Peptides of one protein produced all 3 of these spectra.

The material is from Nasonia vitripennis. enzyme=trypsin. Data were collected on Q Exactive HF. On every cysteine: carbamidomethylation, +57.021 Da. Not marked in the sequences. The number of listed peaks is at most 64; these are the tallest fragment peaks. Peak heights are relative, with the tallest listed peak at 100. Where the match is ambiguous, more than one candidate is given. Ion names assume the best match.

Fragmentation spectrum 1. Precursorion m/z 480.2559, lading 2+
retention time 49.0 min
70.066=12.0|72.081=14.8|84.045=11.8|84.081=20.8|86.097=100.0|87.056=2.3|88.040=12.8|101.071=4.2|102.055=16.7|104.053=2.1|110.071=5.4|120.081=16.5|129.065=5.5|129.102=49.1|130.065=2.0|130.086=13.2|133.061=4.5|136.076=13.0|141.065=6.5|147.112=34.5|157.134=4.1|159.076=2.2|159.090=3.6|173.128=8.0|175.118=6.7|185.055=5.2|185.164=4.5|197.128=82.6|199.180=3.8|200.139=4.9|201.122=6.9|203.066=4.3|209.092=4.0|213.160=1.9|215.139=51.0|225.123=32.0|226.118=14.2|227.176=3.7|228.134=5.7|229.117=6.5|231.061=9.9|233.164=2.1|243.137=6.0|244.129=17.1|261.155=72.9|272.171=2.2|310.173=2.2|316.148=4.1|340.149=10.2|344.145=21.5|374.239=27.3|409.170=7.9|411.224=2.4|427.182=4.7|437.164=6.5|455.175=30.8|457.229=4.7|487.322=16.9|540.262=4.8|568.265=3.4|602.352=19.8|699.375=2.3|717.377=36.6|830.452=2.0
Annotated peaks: 147.11 y1 +K | 261.16 y2 +N | 374.24 y3 +I | 487.32 y4 +L | 602.35 y5 +D | 717.38 y6 +D | 830.45 y7 +L | 243.14 b2 +EL | 129.10 y1-H2O | 130.09 y1-NH3 | 244.13 y2-NH3 | 225.12 b2-H2O | 340.15 b3-H2O | 455.18 b4-H2O | 568.27 b5-H2O | 102.06 a1 | 215.14 a2 | 199.18 int LI-CO | 200.14 int IN-CO | 201.12 int LD-CO | 203.07 int DD-CO | 227.18 int LI | 228.13 int IN | 229.12 int LD | 231.06 int DD | 344.15 int LDD | 457.23 int LDDL | 84.05 imm E-H2O | 84.08 imm K-NH3 | 86.10 imm L/I | 87.06 imm N | 88.04 imm D
Top hit: ELDDLINK (confident, 99%)

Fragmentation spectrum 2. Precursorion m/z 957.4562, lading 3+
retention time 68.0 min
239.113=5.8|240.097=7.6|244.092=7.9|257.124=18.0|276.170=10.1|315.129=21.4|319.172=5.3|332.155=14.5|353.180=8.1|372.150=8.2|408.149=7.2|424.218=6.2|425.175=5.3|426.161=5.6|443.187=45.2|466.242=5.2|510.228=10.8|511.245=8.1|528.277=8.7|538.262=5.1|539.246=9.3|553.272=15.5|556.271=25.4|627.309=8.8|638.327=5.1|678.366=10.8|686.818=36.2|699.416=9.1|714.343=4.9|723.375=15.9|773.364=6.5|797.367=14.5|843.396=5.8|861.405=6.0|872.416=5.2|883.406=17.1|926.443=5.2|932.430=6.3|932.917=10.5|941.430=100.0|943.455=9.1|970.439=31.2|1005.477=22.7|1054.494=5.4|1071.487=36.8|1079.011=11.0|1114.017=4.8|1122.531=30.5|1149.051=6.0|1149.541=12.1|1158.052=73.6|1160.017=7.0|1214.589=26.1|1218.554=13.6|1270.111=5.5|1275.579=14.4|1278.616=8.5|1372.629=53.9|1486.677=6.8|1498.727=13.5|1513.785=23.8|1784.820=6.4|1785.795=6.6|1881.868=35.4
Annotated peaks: 319.17 y3 +SGR | 466.24 y4 +F | 553.27 y5 +S | 723.38 y7 +GL | 883.41 y8 +C | 970.44 y9 +S | 1071.49 y10 +T | 1218.55 y11 +F | 1275.58 y12 +G | 1372.63 y13 +P | 686.82 y13(2+) | 1486.68 y14 +N | 1881.87 y18 | 941.43 y18(2+) | 1005.48 y19(2+) +K | 1079.01 y20(2+) +F | 1122.53 y21(2+) +S | 1158.05 y22(2+) +A | 1214.59 y23(2+) +I | 1278.62 y24(2+) +Q | 315.13 b3 +ADQ | 443.19 b4 +Q | 556.27 b5 +I | 627.31 b6 +A | 714.34 b7 +S | 861.41 b8 +F | 1498.73 b14 | 932.43 y18-H2O(2+) | 932.92 y18-NH3(2+) | 1114.02 y21-NH3(2+) | 1149.54 y22-NH3(2+) | 1270.11 y24-NH3(2+) | 425.18 b4-H2O | 426.16 b4-NH3 | 538.26 b5-H2O | 539.25 b5-NH3 | 843.40 b8-H2O | 528.28 a5 | 244.09 int DQ | 257.12 int QQ | 276.17 int FK | 372.15 int DQQ | 510.23 int PPNSN
Top hit: ADQQIASFKPPNSNPGFTSCGLSFSGR (confident, 99%)

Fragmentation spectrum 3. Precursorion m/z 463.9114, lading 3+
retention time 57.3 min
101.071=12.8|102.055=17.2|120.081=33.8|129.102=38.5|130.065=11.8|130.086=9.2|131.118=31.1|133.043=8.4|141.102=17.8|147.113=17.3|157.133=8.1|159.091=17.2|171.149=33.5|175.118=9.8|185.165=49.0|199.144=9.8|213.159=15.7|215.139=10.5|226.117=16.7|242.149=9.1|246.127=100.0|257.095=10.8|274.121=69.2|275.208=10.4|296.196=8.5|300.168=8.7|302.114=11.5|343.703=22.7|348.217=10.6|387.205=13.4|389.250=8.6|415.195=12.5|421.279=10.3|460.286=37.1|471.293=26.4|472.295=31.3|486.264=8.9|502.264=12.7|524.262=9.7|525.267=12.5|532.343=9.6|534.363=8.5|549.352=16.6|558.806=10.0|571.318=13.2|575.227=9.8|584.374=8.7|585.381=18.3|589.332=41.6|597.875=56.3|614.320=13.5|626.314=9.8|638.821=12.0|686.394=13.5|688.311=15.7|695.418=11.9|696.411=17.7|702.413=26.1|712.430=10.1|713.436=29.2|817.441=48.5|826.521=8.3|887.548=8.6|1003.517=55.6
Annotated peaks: 147.11 y1 +K | 275.21 y2 +K | 389.25 y3 +N | 460.29 y4 +A | 589.33 y5 +E | 702.41 y6 +L | 817.44 y7 +D | 1003.52 y8 +W | 502.26 y8(2+) | 558.81 y9(2+) +I | 638.82 y10(2+) +C | 274.12 b2 +IC | 387.21 b3 +I | 688.31 b5 +WD | 129.10 y1-H2O | 130.09 y1-NH3 | 571.32 y5-H2O | 246.13 a2 | 300.17 int IW | 302.11 int WD | 415.20 int IWD | 575.23 int CIWD | 102.06 imm E | 133.04 imm C(cam) | 159.09 imm W
Top hit: ICIWDLEANKK (confident, 99%)

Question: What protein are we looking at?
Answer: Guanine nucleotide-binding protein subunit beta-2 (100117548, A0A7M7G6Y5).

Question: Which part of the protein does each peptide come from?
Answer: ELDDLINK (14-21), ICIWDLEANKK (172-182), ADQQIASFKPPNSNPGFTSCGLSFSGR (263-289).

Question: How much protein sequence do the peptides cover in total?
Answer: Of the 346 residues in the protein, the peptides cover 46, or 13%.